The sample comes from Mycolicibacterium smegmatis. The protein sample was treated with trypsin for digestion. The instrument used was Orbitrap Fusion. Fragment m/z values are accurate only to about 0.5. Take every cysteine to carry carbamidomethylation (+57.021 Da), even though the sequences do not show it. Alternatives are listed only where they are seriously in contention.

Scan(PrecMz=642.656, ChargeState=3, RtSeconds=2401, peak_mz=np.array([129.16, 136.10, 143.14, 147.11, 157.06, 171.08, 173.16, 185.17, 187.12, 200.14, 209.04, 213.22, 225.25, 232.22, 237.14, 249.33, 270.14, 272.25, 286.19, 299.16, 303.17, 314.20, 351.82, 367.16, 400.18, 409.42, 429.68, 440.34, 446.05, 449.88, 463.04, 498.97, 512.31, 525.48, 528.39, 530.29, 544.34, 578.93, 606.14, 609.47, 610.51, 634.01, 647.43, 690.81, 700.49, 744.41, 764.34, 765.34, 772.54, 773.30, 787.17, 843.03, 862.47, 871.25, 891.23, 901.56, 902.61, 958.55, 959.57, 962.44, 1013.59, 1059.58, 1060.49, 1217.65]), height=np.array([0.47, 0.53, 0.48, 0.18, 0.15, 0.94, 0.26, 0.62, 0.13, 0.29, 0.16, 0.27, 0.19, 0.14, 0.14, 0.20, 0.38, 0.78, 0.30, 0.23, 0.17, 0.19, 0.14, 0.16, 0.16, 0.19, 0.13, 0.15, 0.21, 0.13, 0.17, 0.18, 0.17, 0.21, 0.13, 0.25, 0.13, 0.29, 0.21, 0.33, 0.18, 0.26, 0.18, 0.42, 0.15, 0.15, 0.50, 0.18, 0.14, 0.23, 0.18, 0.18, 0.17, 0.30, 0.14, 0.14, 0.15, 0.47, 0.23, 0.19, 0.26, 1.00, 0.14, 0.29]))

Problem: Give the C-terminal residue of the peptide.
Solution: R, arginine.

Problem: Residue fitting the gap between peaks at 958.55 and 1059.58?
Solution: Spacing 101.03 -> threonine (T), residue mass 101.05.

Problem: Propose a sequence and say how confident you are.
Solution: {"VAVIYYSATGHGTTMAQR": "almost certain, 99%"}

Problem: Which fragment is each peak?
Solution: {"303.17": "y2", "606.14": "y5", "764.34": "y7", "901.56": "y8", "958.55": "y9", "1059.58": "y10", "530.29": "y10 2+", "1217.65": "y12", "609.47": "y12 2+", "690.81": "y13 2+", "772.54": "y14 2+", "171.08": "b2", "270.14": "b3", "157.06": "y1-H2O", "286.19": "y2-NH3", "528.39": "b5-H2O", "143.14": "a2", "136.10": "imm Y", "765.34": "y7 iso1", "959.57": "y9 iso1", "1060.49": "y10 iso1"}

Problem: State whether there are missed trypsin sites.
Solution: There are none.

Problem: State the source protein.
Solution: Flavodoxin/nitric oxide synthase (MSMEI_2315, I7FB67), residues 8 to 25.

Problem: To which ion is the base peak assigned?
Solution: At m/z 1059.58 the ion is y10, which denotes the last 10 residues (TGHGTTMAQR), charge 1+.